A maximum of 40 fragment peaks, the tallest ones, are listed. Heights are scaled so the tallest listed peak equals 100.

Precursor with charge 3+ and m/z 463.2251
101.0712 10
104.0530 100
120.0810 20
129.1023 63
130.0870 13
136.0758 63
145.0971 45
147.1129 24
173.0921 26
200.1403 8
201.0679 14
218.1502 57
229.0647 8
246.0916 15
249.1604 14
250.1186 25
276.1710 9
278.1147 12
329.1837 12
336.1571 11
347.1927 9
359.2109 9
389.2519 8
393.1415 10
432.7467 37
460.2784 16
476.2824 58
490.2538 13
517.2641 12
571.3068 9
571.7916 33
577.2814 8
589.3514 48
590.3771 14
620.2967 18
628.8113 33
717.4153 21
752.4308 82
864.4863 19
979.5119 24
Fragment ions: 104.0530 -> M immonium | 129.1023 -> y1-H2O | 136.0758 -> Y immonium | 218.1502 -> y2 | 432.7467 -> y7++ | 571.7916 -> y9++ | 628.8113 -> y10++ | 250.1186 -> NY-CO internal | 147.1129 -> y1 | 979.5119 -> y8 | 717.4153 -> y6 | 120.0810 -> F immonium | 864.4863 -> y7 | 620.2967 -> y10-NH3++ | 460.2784 -> y4 | 246.0916 -> b2 | 130.0870 -> y1-NH3 | 278.1147 -> NY internal | 329.1837 -> y3-H2O | 393.1415 -> NYD internal | 276.1710 -> FK internal | 571.3068 -> y5-H2O | 347.1927 -> y3 | 359.2109 -> y6++ | 229.0647 -> b2-NH3 | 200.1403 -> y2-H2O
Best match: MNYDFKEIEAK [0.99]
PTMs: none | Chemical formula: C62H94N14O20S | Precursor mass error: +3.3 ppm | Bonds covered: 9 of 10 | Source protein: Leucine--tRNA ligase (leuS, F0RDI9) | Location: 1-11 | Order not shown by the fragments: K6-E7
Probable co-eluting peptide: TAYLSLTR (2+), giving 173.0921 -> b2 | 336.1571 -> b3 | 389.2519 -> y3 | 476.2824 -> y4 | 752.4308 -> y6

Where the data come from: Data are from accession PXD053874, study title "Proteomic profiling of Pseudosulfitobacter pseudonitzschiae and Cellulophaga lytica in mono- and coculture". Organisms in this study: Cellulophaga lytica and Pseudosulfitobacter pseudonitzschiae. Experimental condition: material: cells from agar colonies; medium: RMAR agar (1.2% agar). Digestion enzyme: trypsin. Fragmentation: HCD; instrument: Orbitrap Exploris 480.